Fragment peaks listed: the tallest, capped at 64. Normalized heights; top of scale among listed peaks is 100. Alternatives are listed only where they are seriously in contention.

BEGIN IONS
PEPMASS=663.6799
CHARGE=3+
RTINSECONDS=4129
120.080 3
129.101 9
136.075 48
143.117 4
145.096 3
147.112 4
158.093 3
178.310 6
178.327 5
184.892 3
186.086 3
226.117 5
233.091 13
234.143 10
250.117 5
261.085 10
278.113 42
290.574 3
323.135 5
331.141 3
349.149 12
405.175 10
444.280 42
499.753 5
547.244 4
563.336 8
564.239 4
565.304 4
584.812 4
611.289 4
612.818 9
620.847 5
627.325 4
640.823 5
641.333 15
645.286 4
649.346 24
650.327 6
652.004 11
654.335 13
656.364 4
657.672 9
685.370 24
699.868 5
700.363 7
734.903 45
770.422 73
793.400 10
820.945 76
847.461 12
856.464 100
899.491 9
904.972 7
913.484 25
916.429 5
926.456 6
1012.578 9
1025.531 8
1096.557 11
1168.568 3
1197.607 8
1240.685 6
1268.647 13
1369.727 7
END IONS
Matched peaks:
ion	m/z
y(1)-H2O	129.10
Y immonium	136.08
y(1)	147.11
internal-NA-CO	158.09
internal-NA	186.09
y(2)	234.14
a(2)	250.12
b(2)-NH3	261.09
b(2)	278.11
b(3)-H2O	331.14
b(3)	349.15
y(4)	444.28
y(10)²⁺	563.34
y(11)²⁺	620.85
y(6)	656.36
prec-H2O³⁺	657.67
y(12)²⁺	685.37
y(13)²⁺	734.90
y(14)²⁺	770.42
y(15)²⁺	820.95
y(16)-H2O²⁺	847.46
y(16)²⁺	856.46
y(8)	899.49
y(17)-NH3²⁺	904.97
y(17)²⁺	913.48
y(9)	1012.58
y(11)	1240.69
y(12)	1369.73
First choice: YNATAVEDLISRPDPLSK
Conf.: confident
Close rivals: nothing close
Formula: C87H141N23O30; Calculated monoisotopic mass: 1988.0215 Da; Error: -1.8 ppm; Matched intensity: 71%; Bond coverage: 14 of 17; Neutral mass: 1988.018 Da; Termini: one end was not made by the enzyme; Residues whose order the peaks leave open: S11-R12, P13-D14, P15-L16

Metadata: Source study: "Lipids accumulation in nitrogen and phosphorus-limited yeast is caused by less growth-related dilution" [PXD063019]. Species listed for the study: Yarrowia lipolytica and Rhodotorula toruloides. The sample was digested using trypsin. The technique used to fragment the peptides was HCD.